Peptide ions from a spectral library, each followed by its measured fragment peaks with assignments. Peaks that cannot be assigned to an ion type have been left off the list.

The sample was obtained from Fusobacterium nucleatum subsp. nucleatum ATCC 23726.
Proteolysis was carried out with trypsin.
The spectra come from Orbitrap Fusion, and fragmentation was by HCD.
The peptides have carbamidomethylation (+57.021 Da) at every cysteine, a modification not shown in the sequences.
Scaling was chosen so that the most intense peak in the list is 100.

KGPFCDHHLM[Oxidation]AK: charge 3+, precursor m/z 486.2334
129.102 | 100 y1-H2O; 147.113 | 34 y1; 130.086 | 23 y1-NH3; 218.150 | 17 y2; 301.188 | 16 y3-CH4SO; 551.332 | 15 y5-CH4SO; 414.273 | 15 y4-CH4SO; 478.271 | 13 y4; 615.330 | 12 y5; 365.186 | 11 y3;
842.363 | 11 b7; 200.140 | 11 y2-H2O; 963.448 | 10 y8-CH4SO; 705.308 | 7 b6; 308.168 | 7 y5 2+; 169.097 | 7 b2-NH3; 133.043 | 7 Imm-C(cam); 1110.517 | 6 y9-CH4SO; 276.170 | 6 y5-CH4SO 2+; 490.215 | 6 b8 2+
Match confidence: very high

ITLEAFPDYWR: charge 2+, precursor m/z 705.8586
736.344 | 100 y5; 524.263 | 81 y3; 954.449 | 70 y7; 215.139 | 66 b2; 187.144 | 62 a2; 1083.491 | 49 y8; 883.412 | 46 y6; 197.129 | 46 b2-H2O; 243.135 | 35 internal-LE; 1196.575 | 31 y9;
175.119 | 31 y1; 310.213 | 23 b3-H2O; 314.172 | 22 internal-LEA; 136.076 | 18 Imm-Y; 376.151 | 17 internal-PDY; 719.317 | 17 y5-NH3; 213.087 | 15 internal-PD; 344.180 | 13 internal-TLE; 415.220 | 10 internal-TLEA; 1065.480 | 9 y8-H2O;
1298.627 | 9 y10 isotope; 1297.624 | 9 y10; 368.675 | 8 y5 2+; 639.290 | 8 y4; 361.199 | 8 y2; 201.087 | 7 internal-EA; 348.157 | 6 internal-EAF; 507.236 | 5 y3-NH3; 326.172 | 5 internal-TLE-H2O; 622.263 | 5 y4-NH3;
562.232 | 4 internal-PDYW; 866.388 | 4 y6-NH3; 350.151 | 4 internal-YW; 322.156 | 4 internal-YW-CO; 158.093 | 4 y1-NH3; 159.092 | 4 Imm-W; 360.156 | 4 internal-FPD; 191.118 | 3 internal-AF-CO; 219.113 | 3 internal-AF; 457.267 | 3 b4
Match confidence: very high

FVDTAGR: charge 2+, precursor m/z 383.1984
120.081 | 100 Imm-F; 404.226 | 35 y4; 219.150 | 29 a2; 519.253 | 28 y5; 175.119 | 12 y1; 158.093 | 10 y1-NH3; 502.226 | 9 y5-NH3; 215.114 | 8 y2-NH3; 286.152 | 7 y3-NH3; 199.072 | 5 internal-DT-H2O;
618.321 | 5 y6; 303.178 | 4 y3; 112.087 | 3 Imm-R-NH3; 232.141 | 3 y2; 217.082 | 3 internal-DT; 387.199 | 2 y4-NH3; 173.092 | 2 internal-TA; 501.243 | 2 y5-H2O; 189.087 | 1 internal-DT-CO; 386.216 | 1 y4-H2O;
129.066 | 1 internal-AG; 247.145 | 1 b2; 155.082 | 1 internal-TA-H2O
Match confidence: very high

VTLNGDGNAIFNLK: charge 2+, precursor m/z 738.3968
521.310 | 100 y4; 183.113 | 65 b2-H2O; 147.113 | 63 y1; 201.124 | 62 b2; 173.129 | 61 a2; 374.241 | 45 y3; 1048.544 | 45 y10; 876.495 | 42 y8; 129.102 | 41 y1-H2O; 1162.585 | 40 y11;
634.394 | 38 y5; 260.198 | 29 y2; 130.086 | 28 y1-NH3; 296.198 | 26 b3-H2O; 705.431 | 21 y6; 357.214 | 20 y3-NH3; 375.204 | 19 internal-IFN; 311.172 | 17 internal-TLN-H2O; 1145.563 | 16 y11-NH3; 329.183 | 16 internal-TLN;
991.521 | 15 y9
Match confidence: very high